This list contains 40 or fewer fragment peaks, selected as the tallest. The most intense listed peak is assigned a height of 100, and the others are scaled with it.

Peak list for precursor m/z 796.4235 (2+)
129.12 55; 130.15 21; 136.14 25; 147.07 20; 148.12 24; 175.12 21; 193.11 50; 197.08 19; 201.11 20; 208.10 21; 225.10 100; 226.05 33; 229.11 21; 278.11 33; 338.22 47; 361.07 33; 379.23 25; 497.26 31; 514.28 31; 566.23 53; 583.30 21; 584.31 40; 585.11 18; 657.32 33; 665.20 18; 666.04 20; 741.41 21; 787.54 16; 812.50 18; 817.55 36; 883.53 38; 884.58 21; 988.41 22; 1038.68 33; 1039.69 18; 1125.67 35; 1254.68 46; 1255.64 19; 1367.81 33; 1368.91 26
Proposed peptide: SHLEELAAGGIPIER (99%)
Elemental formula: C69H114N20O23
Precursor error: -2.6 ppm
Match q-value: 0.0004
Protein: Tuberin (Tsc2, P49816)
Taxon: Rattus norvegicus
Observed mass: 1590.832 Da
Stretches of unproven order: S1-H2, E5-L6, G9-I11, P12-E14
Annotated peaks:
129.12 55 <?>; 130.15 21 <?>; 136.14 25 <?>; 147.07 20 <?>; 148.12 24 <?>; 175.12 21 <y1>; 193.11 50 <?>; 197.08 19 <a2>; 201.11 20 <?>; 208.10 21 <b2-NH3>; 225.10 100 <b2>; 226.05 33 <?>; 229.11 21 <?>; 278.11 33 <?>; 338.22 47 <b3>; 361.07 33 <?>; 379.23 25 <?>; 497.26 31 <y4-NH3>; 514.28 31 <y4>; 566.23 53 <?>; 583.30 21 <?>; 584.31 40 <?>; 585.11 18 <?>; 657.32 33 <?>; 665.20 18 <?>; 666.04 20 <?>; 741.41 21 <y7>; 787.54 16 <parent-H2O²⁺>; 812.50 18 <y8>; 817.55 36 <?>; 883.53 38 <y9>; 884.58 21 <y9 iso1>; 988.41 22 <?>; 1038.68 33 <?>; 1039.69 18 <?>; 1125.67 35 <y11>; 1254.68 46 <y12>; 1255.64 19 <y12 iso1>; 1367.81 33 <y13>; 1368.91 26 <y13 iso1>

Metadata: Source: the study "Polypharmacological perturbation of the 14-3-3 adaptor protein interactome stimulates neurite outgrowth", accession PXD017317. Taxonomy: Rattus norvegicus. Experimental condition: material: cortical neuron lysate; time: 7 days in vitro; extract: GST-14-3-3 epsilon pull-down. enzyme=trypsin. The instrument was Orbitrap Fusion. Fragment masses are of low resolution, good to about 0.5 m/z.